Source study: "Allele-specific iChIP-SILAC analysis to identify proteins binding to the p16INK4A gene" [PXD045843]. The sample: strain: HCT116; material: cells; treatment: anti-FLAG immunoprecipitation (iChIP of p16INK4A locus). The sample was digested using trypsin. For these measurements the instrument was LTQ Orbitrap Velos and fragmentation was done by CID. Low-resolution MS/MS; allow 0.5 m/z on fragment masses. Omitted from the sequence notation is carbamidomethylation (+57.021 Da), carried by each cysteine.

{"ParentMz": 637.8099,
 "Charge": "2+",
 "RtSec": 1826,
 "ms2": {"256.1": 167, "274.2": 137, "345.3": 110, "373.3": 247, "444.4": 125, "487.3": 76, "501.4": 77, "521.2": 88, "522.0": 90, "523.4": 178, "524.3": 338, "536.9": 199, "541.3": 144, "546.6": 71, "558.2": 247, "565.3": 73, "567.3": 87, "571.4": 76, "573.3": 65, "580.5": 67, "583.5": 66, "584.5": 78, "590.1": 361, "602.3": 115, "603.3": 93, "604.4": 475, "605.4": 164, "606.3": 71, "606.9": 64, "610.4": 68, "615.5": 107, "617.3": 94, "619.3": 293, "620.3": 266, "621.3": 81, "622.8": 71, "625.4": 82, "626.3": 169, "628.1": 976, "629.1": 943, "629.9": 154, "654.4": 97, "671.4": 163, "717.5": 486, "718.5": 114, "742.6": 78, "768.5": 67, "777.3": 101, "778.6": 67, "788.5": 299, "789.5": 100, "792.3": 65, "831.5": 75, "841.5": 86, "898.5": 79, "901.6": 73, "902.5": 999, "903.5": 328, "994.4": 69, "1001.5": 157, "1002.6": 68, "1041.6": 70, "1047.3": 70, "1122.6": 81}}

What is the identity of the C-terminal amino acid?
Residue: lysine (K).

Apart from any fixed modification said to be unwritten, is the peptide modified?
Yes, record a heavy SILAC label on K12.

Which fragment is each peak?
- y4, 444.4
- y5 +C, 604.4
- y6 +I, 717.5
- y7 +A, 788.5
- y8 +N, 902.5
- y9 +V, 1001.5
- y9^2, 501.4
- y10^2 +A, 536.9
- y11^2 +S, 580.5
- b3 +DSA, 274.2
- b4 +V, 373.3
- b5 +N, 487.3
- b6 +A, 558.2
- b7 +I, 671.4
- b8 +C, 831.5
- b9 +Y, 994.4
- b11 +GA, 1122.6
- y11-H2O^2, 571.4
- b3-H2O, 256.1
- b6-NH3, 541.3
- b7-NH3, 654.4
- a4, 345.3
- y5 13C, 605.4
- y6 13C, 718.5
- y7 13C, 789.5
- y8 13C, 903.5
- y9 13C, 1002.6

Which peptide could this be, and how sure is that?
DSAVNAICYGAK[+6.0201] (prob. 0.99)

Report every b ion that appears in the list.
b3, b4, b5, b6, b7, b8, b9 and b11.